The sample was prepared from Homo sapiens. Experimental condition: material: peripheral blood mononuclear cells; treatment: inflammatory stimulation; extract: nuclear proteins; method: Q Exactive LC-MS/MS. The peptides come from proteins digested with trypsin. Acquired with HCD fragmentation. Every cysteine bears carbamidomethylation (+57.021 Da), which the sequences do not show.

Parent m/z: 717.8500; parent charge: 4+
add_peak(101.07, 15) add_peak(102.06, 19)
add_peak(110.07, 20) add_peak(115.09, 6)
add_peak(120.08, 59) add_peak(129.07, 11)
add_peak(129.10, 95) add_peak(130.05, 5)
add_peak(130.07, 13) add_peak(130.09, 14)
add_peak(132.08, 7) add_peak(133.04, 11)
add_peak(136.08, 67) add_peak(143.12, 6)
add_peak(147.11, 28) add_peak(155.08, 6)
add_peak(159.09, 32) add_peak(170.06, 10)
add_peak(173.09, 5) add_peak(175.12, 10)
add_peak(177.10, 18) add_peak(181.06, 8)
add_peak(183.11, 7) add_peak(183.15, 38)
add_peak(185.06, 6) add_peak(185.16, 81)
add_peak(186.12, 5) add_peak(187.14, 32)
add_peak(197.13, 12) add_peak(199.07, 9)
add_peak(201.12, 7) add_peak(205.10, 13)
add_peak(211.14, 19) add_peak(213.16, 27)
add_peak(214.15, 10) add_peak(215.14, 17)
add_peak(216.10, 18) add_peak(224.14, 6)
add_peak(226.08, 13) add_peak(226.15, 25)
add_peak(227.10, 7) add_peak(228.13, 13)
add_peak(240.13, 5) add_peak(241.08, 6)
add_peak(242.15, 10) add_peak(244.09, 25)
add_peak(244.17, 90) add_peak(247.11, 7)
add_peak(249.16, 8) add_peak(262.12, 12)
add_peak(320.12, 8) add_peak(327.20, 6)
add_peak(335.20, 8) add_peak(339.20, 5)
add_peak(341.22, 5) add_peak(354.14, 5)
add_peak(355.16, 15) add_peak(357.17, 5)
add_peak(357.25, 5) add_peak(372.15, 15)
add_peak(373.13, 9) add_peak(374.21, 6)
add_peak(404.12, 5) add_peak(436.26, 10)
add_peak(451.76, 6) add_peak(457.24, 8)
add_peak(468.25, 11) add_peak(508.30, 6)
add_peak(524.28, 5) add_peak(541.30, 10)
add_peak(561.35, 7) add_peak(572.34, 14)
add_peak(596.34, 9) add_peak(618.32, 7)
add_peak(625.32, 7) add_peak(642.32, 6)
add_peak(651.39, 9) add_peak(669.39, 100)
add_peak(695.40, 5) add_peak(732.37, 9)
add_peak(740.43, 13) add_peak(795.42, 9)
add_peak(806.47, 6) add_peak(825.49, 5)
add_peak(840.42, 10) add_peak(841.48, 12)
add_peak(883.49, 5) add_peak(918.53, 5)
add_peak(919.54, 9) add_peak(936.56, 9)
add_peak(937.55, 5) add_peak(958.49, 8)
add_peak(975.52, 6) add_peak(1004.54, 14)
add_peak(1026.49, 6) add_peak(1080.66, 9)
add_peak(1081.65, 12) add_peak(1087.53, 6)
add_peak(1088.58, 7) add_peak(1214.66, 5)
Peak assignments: y1 +K = 147.11, y2 +P = 244.17, y3 +I = 357.25, y5 +GF = 561.35, y9 = 975.52, b2 +VL = 213.16, b3 +N = 327.20, y1-H2O = 129.10, y1-NH3 = 130.09, y2-H2O = 226.15, y9-NH3 = 958.49, a2 = 185.16, internal DGF = 320.12, internal LNE = 357.17, internal NEE = 373.13, internal CDQ = 404.12, imm Q = 101.07, imm E = 102.06, imm F = 120.08, imm C(cam) = 133.04, imm Y = 136.08, imm W = 159.09
Interpretation: VLNEECDQNWYKAELNGKDGFIPK picked at isotope +1 (prob. 0.90)
Theoretical neutral mass: 2866.3596 Da
Bonds covered: 7 of 23
Species: Homo sapiens
Order taken from the database: V1-L2, E4-L15, N16-D19, G20-F21
Further peaks fit a co-eluting peptide: QLVKPEQLPIYTAPPLQSK, 3+, precursor 717.41. Ions: b2 = 242.15, b3 = 341.22, y5 = 572.34, y6 = 669.39, y7 = 740.43, y8 = 841.48, y9 = 1004.54